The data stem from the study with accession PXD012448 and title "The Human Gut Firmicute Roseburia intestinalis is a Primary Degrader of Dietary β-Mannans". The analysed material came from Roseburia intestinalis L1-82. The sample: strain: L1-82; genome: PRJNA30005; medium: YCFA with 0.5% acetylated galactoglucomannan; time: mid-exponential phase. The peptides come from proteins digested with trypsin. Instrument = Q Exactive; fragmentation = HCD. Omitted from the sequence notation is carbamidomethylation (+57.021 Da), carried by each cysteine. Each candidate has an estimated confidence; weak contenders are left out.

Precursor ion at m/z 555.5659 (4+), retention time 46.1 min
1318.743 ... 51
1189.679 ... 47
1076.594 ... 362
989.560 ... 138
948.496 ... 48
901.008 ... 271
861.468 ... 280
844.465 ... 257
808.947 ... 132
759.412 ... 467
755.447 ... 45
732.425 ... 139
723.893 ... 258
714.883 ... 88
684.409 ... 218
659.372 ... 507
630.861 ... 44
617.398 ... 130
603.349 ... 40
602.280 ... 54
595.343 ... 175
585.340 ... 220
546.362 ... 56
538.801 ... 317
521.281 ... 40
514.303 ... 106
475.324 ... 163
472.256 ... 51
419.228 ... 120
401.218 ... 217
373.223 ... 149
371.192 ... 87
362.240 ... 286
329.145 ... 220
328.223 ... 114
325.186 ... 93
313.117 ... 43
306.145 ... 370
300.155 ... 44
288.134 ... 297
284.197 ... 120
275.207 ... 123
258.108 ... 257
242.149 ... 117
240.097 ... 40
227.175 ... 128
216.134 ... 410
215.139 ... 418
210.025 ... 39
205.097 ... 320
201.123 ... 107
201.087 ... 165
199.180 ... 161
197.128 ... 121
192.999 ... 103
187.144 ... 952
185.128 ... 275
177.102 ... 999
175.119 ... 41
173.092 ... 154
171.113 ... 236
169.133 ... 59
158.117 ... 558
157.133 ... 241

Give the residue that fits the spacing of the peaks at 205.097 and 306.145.
The gap amounts to 101.048; the matching residue is threonine (T) at residue mass 101.048.

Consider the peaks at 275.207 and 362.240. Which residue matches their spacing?
The observed gap, 87.033, agrees with the residue mass of serine (S), 87.032.

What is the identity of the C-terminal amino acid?
K = lysine.

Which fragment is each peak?
int(LA-CO) 157.133
int(AV) 171.113
int(AE-CO) 173.092
a2 177.102
int(LA) 185.128
int(TI-CO) 187.144
int(TI-H2O) 197.128
int(IL-CO) 199.180
int(AE) 201.087
int(IS) 201.123
b2 205.097
int(TI) 215.139
int(SK) 216.134
int(IL) 227.175
int(AEG-H2O) 240.097
int(AVA) 242.149
int(AEG) 258.108
y2 275.207
int(LAV) 284.197
b3-H2O 288.134
int(VAE) 300.155
b3 306.145
int(TIL) 328.223
int(AEGA) 329.145
y3 362.240
int(AVAE) 371.192
b4-H2O 401.218
b4 419.228
y4 475.324
b5-H2O 514.303
y10(2+) 538.801
y5 546.362
b6-H2O 585.340
y11(2+) 595.343
b6 603.349
y6 617.398
y12(2+) 630.861
y13(2+) 659.372
b7-H2O 684.409
y14-H2O(2+) 714.883
y14(2+) 723.893
y7 732.425
b8-H2O 755.447
y15(2+) 759.412
y16(2+) 808.947
y17(2+) 844.465
y8 861.468
y18(2+) 901.008
y9 989.560
y10 1076.594
y11 1189.679

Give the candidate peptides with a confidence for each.
1. GFTILAVAEGAISKEDAALSKK | confident

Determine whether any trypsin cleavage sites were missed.
2, after K14 and K21.

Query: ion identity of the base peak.
m/z 177.102 is a2: the first 2 residues (GF), charge 1+, minus CO.